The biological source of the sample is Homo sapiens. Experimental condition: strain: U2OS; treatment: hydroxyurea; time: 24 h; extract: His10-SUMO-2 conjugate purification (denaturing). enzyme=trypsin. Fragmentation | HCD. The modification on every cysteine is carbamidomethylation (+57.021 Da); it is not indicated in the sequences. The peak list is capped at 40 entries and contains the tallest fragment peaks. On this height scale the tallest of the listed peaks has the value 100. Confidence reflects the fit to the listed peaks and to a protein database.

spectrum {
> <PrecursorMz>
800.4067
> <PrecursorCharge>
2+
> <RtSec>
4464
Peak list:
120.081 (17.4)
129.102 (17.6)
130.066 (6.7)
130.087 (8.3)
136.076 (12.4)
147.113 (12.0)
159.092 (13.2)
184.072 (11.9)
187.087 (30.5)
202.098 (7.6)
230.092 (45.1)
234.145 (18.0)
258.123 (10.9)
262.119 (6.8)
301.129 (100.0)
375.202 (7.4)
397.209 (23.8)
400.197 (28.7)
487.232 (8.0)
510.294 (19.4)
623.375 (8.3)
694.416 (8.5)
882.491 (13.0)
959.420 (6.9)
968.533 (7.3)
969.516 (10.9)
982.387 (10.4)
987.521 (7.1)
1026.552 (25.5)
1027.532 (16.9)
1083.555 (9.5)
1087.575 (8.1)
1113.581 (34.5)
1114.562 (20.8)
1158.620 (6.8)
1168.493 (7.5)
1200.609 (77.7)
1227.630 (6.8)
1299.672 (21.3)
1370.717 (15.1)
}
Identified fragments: 147.113 y1 | 234.145 y2 | 397.209 y3 | 510.294 y4 | 623.375 y5 | 694.416 y6 | 882.491 y8 | 969.516 y9 | 1026.552 y10 | 1113.581 y11 | 1200.609 y12 | 1299.672 y13 | 1370.717 y14 | 230.092 b1 | 301.129 b2 | 400.197 b3 | 487.232 b4 | 129.102 y1-H2O | 130.087 y1-NH3 | 959.420 b10-H2O | 202.098 a1 | 136.076 Y immonium | 159.092 W immonium
ID: [+43.0058]-WAVSSGSSTALLYSK, 99%
Modified residues: carbamylation on the N-terminus; Elemental formula: C71H110N18O24; Calculated monoisotopic mass: 1598.7940 Da; Precursor mass error: +3.0 ppm; Bond coverage: 13 of 14; Precursor neutral mass: 1598.799 Da